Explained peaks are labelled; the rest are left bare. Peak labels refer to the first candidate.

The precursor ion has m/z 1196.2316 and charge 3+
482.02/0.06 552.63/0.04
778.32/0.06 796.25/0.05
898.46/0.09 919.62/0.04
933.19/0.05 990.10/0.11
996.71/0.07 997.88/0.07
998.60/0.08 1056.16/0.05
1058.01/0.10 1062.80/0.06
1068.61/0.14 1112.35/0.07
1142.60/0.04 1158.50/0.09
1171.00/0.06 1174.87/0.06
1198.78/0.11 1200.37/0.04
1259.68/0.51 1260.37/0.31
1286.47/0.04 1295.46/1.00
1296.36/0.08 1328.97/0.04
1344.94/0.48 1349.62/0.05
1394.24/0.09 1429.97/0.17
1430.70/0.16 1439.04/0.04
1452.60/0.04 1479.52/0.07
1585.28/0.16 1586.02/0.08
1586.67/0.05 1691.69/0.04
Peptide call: no confident match
Measured neutral mass: 3585.673 Da

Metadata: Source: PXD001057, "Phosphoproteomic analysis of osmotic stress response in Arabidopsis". Organism(s): Arabidopsis thaliana. Sample details: strain: Columbia-0; genotype: wild type; time: 10 d growth, 5 min treatment; medium: modified Murashige and Skoog liquid medium with 1% sucrose; extract: soluble fraction, phosphopeptides enriched by TiO2; fraction: SCX fraction 5. The data come from LTQ Orbitrap. Fragment tolerance: 0.5 m/z.